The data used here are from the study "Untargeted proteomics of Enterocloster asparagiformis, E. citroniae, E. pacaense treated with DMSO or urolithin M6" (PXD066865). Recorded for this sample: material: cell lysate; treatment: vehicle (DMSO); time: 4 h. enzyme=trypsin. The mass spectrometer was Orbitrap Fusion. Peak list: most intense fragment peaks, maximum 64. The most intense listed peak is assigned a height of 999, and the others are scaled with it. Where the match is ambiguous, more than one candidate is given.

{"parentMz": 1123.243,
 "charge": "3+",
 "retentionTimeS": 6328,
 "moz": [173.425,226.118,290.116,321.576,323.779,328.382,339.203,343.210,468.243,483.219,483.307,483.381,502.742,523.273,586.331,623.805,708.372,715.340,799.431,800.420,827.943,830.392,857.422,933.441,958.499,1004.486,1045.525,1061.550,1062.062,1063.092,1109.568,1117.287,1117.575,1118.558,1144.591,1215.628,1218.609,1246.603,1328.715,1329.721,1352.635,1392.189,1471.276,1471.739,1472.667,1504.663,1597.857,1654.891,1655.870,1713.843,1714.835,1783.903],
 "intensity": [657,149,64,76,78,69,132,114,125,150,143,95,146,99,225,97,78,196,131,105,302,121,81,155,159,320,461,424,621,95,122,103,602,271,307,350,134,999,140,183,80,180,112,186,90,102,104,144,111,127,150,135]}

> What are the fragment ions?
b12 = 1246.60 | b11 = 1117.58 | y10 = 1045.53 | y21++ = 1061.55 | y12 = 1215.63 | b10 = 1004.49 | y11 = 1144.59 | y17++ = 827.94 | y6 = 586.33 | b7 = 715.34 | b14 = 1471.74 | y13 isotope = 1329.72 | y9 = 958.50 | b9 = 933.44 | b16 isotope = 1714.84 | PQ internal = 226.12 | b10++ = 502.74 | y17 = 1654.89 | y13 = 1328.72 | y18 = 1783.90 | a12 = 1218.61 | PQL internal = 339.20 | y16++ = 799.43 | b16 = 1713.84 | LEPQ internal = 468.24 | y8 = 830.39 | y3 = 343.21 | y16 = 1597.86 | y10++ = 523.27 | b12++ = 623.81 | b16++ = 857.42

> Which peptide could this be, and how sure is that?
RAAEGTEFAALEPQLEGPTALAVSKEDATAPAR
Confidence: near certain

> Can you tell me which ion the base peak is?
Assignment for m/z 1246.603: b12, i.e. the first 12 residues (RAAEGTEFAALE), charge 1+.

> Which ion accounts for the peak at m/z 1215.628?
m/z 1215.628 is identified as y12, representing the last 12 residues (AVSKEDATAPAR), charge 1+.

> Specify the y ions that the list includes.
y3, y6, y8, y9, y10, y11, y12, y13, y16, y17, y18 and y21.